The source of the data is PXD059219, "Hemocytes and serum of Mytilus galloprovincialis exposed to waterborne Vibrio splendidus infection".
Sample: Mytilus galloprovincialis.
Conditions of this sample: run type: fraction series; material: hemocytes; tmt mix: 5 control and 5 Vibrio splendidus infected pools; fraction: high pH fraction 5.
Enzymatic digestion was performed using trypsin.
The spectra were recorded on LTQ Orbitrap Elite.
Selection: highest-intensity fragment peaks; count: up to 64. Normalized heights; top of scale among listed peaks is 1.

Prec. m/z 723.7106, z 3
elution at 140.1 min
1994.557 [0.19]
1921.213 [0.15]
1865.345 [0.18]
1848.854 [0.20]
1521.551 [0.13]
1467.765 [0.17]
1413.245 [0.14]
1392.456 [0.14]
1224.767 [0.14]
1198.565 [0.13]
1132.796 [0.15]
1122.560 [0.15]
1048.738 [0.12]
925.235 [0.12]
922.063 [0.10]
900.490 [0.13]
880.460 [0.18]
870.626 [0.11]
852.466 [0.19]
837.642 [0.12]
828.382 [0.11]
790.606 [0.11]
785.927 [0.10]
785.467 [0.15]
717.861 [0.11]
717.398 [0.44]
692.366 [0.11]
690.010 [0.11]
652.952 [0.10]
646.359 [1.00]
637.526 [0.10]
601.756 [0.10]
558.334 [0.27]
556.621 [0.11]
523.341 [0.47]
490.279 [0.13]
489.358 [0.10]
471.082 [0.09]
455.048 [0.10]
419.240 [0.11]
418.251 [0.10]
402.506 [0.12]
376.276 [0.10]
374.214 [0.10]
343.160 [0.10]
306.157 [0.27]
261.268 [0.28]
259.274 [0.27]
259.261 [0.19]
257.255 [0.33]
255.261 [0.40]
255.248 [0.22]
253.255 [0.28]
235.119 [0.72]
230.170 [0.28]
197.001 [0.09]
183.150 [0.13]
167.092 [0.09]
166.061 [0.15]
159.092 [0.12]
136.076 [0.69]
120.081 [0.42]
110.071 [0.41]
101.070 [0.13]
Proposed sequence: (+229.16)-TSIDAYQNFDNIALAQR (confident, 99%)
Modified residues: a TMT 6/10/11-plex tag on the N-terminus | Theoretical neutral mass: 2168.1065 Da | Error: +1.6 ppm | Bonds covered: 9 of 16 | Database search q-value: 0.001 | Residues the ladder does not order: T1-S2, I3-D4, Q7-N8, N11-I12, A13-L14, A15-R17
Annotation: b4 (646.359), imm. Y (136.076), b5 (717.398), imm. F (120.081), cleaved tag (230.170), y5 (558.334), a6 (852.466), b6 (880.460), b8 (1122.560), y7 (785.467), y8 (900.490), imm. Q (101.070), y12-H2O^2+ (717.861), b2 (418.251), int DNI (343.160), y3 (374.214)